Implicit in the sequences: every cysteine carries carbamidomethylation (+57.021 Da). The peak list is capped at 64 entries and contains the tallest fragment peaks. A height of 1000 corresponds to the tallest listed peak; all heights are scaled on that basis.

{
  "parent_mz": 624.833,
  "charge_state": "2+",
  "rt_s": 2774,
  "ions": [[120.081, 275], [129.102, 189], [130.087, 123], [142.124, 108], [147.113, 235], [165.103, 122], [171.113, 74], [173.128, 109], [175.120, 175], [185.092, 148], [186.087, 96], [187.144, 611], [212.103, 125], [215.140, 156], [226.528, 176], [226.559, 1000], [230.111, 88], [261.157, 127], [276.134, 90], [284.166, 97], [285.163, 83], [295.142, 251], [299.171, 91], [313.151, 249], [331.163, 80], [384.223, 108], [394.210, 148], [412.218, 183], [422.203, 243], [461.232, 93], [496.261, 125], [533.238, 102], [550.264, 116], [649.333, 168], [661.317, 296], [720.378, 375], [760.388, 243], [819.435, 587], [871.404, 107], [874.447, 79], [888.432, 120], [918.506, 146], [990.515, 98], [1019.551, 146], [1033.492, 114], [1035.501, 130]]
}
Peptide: AGTTVVAVQGW[+31.9898]K (confidence 0.90)
Chemical formula: C55H89N15O18; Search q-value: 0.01; Protein: Pyruvate kinase (FOMPIDRAFT_87594, S8EID1); Order taken from the database: A1-T3, G10-W11
Annotated peaks: 129.102 = y1-H2O, 130.087 = y1-NH3, 147.113 = y1, 212.103 = b3-H2O, 230.111 = b3, 299.171 = int(AVQ), 313.151 = b4-H2O, 331.163 = b4, 412.218 = b5-H2O, 422.203 = y3, 533.238 = y4-NH3, 550.264 = y4, 649.333 = y5, 720.378 = y6, 819.435 = y7, 918.506 = y8, 1019.551 = y9

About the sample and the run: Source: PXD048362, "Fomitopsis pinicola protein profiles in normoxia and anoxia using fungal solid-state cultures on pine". The sample was taken from Fomitopsis pinicola. Proteolytic enzyme: trypsin. Measured on Orbitrap Exploris 480.